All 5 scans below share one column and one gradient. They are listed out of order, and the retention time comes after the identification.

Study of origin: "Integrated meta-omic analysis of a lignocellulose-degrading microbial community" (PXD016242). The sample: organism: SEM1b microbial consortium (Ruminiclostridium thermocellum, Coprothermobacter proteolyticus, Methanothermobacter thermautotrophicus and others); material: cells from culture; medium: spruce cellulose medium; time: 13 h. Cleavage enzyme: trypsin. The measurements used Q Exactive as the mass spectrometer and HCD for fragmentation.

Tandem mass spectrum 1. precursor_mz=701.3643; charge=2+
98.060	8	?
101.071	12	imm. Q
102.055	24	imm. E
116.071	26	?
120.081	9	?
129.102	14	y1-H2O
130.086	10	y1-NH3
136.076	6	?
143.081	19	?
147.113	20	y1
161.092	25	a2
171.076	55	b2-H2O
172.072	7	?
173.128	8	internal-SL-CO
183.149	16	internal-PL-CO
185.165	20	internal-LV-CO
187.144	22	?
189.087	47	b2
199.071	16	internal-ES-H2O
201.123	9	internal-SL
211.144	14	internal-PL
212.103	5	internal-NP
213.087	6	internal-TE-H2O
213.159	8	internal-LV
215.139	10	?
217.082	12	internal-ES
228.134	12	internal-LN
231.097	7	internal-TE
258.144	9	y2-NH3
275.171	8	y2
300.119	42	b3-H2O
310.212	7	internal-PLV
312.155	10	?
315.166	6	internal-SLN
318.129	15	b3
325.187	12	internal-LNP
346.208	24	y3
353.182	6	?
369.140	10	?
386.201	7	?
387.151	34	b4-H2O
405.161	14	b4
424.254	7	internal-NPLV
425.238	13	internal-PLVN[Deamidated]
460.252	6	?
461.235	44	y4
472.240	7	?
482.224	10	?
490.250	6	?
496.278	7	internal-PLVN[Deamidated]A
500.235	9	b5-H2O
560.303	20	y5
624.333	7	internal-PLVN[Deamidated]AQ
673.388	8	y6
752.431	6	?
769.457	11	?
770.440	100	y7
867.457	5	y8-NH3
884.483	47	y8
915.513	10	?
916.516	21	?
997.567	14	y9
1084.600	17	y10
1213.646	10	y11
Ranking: {"STESLNPLVN[Deamidated]AQK": "98%"}
Elution time: 19.7 minutes

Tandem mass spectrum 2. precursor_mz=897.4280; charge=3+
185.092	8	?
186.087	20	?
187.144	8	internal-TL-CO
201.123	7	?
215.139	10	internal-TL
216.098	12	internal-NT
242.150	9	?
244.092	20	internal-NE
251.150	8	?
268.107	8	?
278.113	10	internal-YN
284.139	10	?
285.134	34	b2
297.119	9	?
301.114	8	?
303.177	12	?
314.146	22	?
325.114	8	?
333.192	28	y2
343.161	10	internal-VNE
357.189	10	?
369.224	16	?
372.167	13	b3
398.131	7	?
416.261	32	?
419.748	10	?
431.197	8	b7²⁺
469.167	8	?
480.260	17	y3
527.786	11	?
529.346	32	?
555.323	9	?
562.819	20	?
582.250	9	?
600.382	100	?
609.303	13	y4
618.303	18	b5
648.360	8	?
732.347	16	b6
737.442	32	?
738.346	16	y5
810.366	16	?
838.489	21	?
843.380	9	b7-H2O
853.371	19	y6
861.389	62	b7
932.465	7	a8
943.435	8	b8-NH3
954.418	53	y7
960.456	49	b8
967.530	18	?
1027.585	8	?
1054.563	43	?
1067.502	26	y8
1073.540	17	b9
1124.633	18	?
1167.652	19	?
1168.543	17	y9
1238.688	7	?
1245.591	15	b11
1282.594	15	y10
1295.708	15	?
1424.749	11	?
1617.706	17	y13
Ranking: {"FHSFVNEVIGDYNTLTDEEFWK": "90%"}
Elution time: 51.8 minutes

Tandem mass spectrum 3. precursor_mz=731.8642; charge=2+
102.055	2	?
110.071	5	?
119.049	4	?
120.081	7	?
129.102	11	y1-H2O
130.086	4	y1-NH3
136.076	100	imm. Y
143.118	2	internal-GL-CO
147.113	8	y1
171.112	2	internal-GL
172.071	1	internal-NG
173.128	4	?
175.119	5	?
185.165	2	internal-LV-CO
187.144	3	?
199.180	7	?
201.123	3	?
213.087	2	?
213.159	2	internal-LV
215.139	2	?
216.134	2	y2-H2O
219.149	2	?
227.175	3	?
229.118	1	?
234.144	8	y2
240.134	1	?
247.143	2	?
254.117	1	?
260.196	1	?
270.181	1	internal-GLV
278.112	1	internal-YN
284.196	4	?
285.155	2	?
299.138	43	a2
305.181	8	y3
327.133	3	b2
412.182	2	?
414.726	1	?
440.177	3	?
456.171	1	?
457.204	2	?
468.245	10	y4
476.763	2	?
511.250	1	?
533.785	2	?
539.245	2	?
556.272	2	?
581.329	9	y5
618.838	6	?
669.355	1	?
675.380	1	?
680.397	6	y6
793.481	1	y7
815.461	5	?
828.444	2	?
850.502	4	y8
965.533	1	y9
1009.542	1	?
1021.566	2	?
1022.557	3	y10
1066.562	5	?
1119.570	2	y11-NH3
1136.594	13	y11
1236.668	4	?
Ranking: {"YYNGN[Deamidated]GLVLYASK": "90%", "YYN[Deamidated]GNGLVLYASK": "10%"}
Elution time: 26.0 minutes

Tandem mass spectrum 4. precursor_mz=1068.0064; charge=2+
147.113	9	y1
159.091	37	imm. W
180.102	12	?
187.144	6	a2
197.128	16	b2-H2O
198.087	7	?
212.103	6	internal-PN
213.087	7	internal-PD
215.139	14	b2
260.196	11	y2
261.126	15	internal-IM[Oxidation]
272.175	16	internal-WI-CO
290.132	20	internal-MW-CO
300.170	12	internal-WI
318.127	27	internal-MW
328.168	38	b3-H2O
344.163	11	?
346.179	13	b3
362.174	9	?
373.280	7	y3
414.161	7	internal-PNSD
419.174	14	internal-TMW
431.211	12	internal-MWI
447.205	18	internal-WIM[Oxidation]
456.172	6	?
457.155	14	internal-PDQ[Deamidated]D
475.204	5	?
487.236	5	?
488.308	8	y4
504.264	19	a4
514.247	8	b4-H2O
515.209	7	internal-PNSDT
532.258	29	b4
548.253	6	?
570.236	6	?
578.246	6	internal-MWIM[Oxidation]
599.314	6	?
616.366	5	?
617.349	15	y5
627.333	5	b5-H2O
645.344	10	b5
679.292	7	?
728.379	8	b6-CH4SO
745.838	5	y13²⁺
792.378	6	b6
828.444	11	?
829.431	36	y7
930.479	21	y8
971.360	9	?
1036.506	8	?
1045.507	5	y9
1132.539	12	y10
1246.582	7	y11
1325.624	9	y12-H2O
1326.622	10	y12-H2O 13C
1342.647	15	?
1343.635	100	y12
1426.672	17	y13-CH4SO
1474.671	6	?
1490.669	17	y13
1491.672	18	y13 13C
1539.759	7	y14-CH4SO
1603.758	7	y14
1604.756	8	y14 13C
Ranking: {"LTMWIM[Oxidation]PNSDTPDQ[Deamidated]DLLK": "95%"}
Elution time: 43.4 minutes

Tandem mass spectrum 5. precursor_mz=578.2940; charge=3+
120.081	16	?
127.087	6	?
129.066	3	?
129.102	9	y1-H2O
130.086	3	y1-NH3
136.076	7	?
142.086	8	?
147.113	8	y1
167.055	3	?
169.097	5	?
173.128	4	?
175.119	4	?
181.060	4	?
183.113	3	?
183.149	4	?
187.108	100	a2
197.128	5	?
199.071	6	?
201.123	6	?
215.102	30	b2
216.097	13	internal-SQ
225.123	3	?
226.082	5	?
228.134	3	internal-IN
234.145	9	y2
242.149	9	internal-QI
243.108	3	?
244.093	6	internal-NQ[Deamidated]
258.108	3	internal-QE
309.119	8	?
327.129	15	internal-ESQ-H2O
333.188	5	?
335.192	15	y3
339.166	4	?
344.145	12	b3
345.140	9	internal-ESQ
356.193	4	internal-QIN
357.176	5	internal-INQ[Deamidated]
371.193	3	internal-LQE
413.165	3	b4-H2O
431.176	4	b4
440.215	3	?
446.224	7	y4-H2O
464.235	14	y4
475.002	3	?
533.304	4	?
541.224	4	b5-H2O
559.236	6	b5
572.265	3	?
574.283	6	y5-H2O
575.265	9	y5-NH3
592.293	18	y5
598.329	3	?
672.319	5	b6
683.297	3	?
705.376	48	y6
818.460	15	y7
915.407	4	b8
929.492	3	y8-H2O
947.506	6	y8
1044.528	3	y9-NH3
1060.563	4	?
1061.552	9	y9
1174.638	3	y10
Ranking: {"DVESQINQ[Deamidated]ILQETSK": "90%", "DVESQIN[Deamidated]QILQETSK": "5%"}
Elution time: 49.6 minutes